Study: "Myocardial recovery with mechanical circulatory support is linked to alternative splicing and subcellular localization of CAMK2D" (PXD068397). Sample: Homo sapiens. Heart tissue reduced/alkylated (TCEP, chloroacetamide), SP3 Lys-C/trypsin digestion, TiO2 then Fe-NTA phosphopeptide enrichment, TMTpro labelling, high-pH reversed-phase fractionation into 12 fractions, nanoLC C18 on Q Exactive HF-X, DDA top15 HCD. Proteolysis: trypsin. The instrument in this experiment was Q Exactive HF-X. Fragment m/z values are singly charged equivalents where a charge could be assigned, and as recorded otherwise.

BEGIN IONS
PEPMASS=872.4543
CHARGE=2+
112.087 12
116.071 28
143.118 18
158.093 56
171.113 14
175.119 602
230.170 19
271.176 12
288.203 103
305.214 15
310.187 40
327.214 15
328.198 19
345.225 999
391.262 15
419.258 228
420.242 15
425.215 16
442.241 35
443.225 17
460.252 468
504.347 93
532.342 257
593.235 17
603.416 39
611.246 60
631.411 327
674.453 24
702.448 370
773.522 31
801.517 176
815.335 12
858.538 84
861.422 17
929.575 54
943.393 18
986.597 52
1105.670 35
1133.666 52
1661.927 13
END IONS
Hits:
* (+304.21)-NIVAVGAGFC(+47.98)DGLR (confidence 90%)
Chemical formula: C68[13C]7H123N19[15N]2O24S; Protein match: Glycerol-3-phosphate dehydrogenase 1-like protein (GPD1L, Q8N335); Position in protein: 207-220; Organism: Homo sapiens; Order not shown by the fragments: none
Ion assignments: imm. R-17 = 112.087, int. VA-28 = 143.118, y1-17 = 158.093, int. VA = 171.113, y1 = 175.119, y2-17 = 271.176, y2 = 288.203, tag ion = 305.214, y3-18 = 327.214, y3-17 = 328.198, y3 = 345.225, a1 = 391.262, b1 = 419.258, y4-18 = 442.241, y4-17 = 443.225, y4 = 460.252, a2 = 504.347, b2 = 532.342, y5-18 = 593.235, a3 = 603.416, y5 = 611.246, b3 = 631.411, a4 = 674.453, b4 = 702.448, a5 = 773.522, b5 = 801.517, y7 = 815.335, b6 = 858.538, b7 = 929.575, y9 = 943.393, b8 = 986.597, a9 = 1105.670, b9 = 1133.666